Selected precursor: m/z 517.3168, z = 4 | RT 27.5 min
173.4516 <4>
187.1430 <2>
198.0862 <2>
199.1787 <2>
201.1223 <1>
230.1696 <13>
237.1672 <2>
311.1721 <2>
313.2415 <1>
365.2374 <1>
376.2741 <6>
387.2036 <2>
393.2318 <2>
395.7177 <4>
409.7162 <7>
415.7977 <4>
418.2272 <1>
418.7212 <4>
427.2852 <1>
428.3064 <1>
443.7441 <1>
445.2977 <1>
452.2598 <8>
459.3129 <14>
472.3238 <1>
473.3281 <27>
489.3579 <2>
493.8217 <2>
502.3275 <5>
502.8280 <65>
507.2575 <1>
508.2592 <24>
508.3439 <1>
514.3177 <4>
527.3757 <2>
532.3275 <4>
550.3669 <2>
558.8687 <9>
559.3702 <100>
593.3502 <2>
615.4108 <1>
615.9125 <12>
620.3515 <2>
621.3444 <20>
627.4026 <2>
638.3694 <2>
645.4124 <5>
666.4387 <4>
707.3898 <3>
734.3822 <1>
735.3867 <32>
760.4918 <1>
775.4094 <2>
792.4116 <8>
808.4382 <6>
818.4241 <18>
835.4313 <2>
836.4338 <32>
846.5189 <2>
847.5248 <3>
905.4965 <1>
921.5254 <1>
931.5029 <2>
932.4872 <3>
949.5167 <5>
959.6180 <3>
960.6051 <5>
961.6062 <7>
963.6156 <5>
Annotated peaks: 201.12 -> int IS; 230.17 -> intact tag; 237.17 -> y2^2+; 365.24 -> a1; 376.27 -> y1; 393.23 -> b1; 415.80 -> y3^2+; 427.29 -> int SK(+229.16)-H2O; 445.30 -> int SK(+229.16); 459.31 -> y4^2+; 473.33 -> y2; 493.82 -> y5-H2O^2+; 502.83 -> y5^2+; 508.26 -> b2; 514.32 -> int SSK(+229.16)-H2O; 532.33 -> int SSK(+229.16); 550.37 -> y6-H2O^2+; 559.37 -> y6^2+; 593.35 -> a3; 615.91 -> y7^2+; 621.34 -> b3; 645.41 -> int ISSK(+229.16); 666.44 -> y8^2+; 707.39 -> a4; 735.39 -> b4; 808.44 -> a5; 818.42 -> b5-H2O; 836.43 -> b5; 921.53 -> a6; 931.50 -> b6-H2O; 932.49 -> b6-NH3; 949.52 -> b6
Peptide: (+229.16)-YDLNTIISSK(+229.16)PK(+229.16) - secure
Modifications: a TMT 6/10/11-plex tag on the N-terminus, a TMT 6/10/11-plex tag on K10 and a TMT 6/10/11-plex tag on K12
Monoisotopic mass: 2065.2392 Da
Explained intensity: 79%
Bond coverage: 11 of 11
Precursor neutral mass: 2065.238 Da

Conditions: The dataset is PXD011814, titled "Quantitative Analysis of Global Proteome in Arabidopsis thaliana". Sample species: Arabidopsis thaliana. Recorded for this sample: material: seedling. Proteins were proteolysed with trypsin. The peptide ions were fragmented by HCD; the mass spectrometer was Q Exactive.